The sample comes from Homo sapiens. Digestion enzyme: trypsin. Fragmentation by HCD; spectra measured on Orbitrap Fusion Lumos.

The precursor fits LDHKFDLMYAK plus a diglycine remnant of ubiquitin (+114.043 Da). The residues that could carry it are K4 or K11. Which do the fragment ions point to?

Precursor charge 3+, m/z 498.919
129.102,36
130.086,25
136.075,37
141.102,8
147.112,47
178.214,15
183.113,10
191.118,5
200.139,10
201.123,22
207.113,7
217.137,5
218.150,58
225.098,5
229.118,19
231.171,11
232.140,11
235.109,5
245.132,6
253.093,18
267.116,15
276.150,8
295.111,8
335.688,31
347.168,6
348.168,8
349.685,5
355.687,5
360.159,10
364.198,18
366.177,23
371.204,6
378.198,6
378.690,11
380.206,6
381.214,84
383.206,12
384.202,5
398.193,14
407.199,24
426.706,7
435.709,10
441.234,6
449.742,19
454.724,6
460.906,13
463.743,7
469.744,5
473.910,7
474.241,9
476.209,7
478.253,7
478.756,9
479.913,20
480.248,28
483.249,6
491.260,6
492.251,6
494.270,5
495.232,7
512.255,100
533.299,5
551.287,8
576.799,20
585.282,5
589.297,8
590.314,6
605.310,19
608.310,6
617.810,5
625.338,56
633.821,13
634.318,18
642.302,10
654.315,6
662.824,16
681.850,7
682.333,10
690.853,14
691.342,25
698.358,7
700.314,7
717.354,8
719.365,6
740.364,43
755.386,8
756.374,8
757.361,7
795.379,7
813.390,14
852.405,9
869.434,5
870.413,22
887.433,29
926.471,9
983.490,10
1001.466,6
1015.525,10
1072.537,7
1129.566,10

The evidence from y(2) at 218.150, y(3) at 381.214 and y(4) at 512.255 fits K4 and not K11. With the modification at K4, the peptide reads LDHK[+114.0429]FDLMYAK.

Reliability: firm, 99%
What each peak is:
y(1)	147.11
y(2)	218.15
y(3)	381.21
y(4)	512.26
y(5)	625.34
y(6)	740.36
y(7)	887.43
y(8)	1129.57
y(9)++	633.82
y(10)++	691.34
b(2)	229.12
b(3)	366.18
b(4)	608.31
b(5)	755.39
b(5)++	378.20
b(6)	870.41
b(6)++	435.71
b(7)	983.49
b(7)++	492.25
y(1)-H2O	129.10
y(1)-NH3	130.09
y(2)-H2O	200.14
y(4)-NH3	495.23
y(7)-H2O	869.43
y(10)-H2O++	682.33
b(3)-H2O	348.17
b(4)-H2O	590.31
b(6)-H2O	852.41
b(6)-H2O++	426.71
b(7)-H2O++	483.25
a(2)	201.12
YA-CO internal	207.11
LM-CO internal	217.14
DH-CO internal	225.10
YA internal	235.11
LM internal	245.13
DH internal	253.09
MY-CO internal	267.12
MY internal	295.11
DLM internal	360.16
HK[+114.0429] internal	380.21
DHK[+114.0429]F internal	642.30
Imm-Y	136.08
y(9)++ iso1	634.32